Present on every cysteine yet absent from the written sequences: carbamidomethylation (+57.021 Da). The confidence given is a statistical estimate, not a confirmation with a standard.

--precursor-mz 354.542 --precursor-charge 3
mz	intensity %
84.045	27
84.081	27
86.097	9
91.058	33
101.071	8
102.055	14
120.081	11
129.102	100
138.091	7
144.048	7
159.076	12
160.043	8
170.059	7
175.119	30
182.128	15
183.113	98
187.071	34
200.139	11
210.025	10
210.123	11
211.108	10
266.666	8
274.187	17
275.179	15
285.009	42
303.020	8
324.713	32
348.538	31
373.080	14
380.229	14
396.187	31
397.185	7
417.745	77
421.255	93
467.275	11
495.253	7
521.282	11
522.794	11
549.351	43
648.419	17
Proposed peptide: QVGEVKFVR
Confidence: near certain
Molecular formula: C48H80N14O13 | Monoisotopic mass: 1060.6029 Da | Share of listed intensity explained: 60% | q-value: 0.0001
Assigned peaks:
84.045  imm E-H2O
84.081  imm K-NH3
101.071  a1+
102.055  imm E
120.081  imm F
159.076  int GE-CO
175.119  y1+
187.071  int GE
200.139  a2+
210.123  b2-H2O+
211.108  b2-NH3+
266.666  y4-NH3++
274.187  y2+
275.179  y4++
324.713  y5++
348.538  prec-H2O+++
380.229  y6-H2O++
396.187  b4-H2O+
417.745  y7++
421.255  y3+
467.275  y8++
495.253  b5-H2O+
549.351  y4+
648.419  y5+

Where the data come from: Species in the dataset: Homo sapiens and Mus musculus. Cleavage enzyme: trypsin. The peptides were measured on Q Exactive.